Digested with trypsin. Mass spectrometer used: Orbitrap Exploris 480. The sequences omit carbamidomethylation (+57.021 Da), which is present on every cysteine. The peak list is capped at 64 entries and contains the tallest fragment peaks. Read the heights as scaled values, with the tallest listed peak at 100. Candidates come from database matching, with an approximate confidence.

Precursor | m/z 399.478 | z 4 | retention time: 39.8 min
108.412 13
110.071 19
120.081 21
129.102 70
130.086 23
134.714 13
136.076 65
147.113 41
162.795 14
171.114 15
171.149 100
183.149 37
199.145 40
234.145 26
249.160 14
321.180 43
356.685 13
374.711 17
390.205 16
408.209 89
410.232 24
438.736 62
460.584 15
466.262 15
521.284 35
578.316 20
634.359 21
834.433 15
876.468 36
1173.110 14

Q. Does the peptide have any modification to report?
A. No modifications to list.

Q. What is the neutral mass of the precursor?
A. By the relation M = (m/z − 1.00728) × 4, M is 1593.883 Da.

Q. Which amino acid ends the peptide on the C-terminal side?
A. Lysine, K.

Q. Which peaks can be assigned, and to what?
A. 147.113: y1, 234.145: y2, 321.180: y3, 408.209: y4, 578.316: y6, 834.433: y9, 466.262: y14^3, 374.711: y15^4, 199.145: b2, 129.102: y1-18, 130.086: y1-17, 171.149: a2, 171.114: internal GL, 110.071: H immonium

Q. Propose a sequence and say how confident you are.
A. VVPIKHSANAGLSSSK
Estimated confidence: near certain, 99%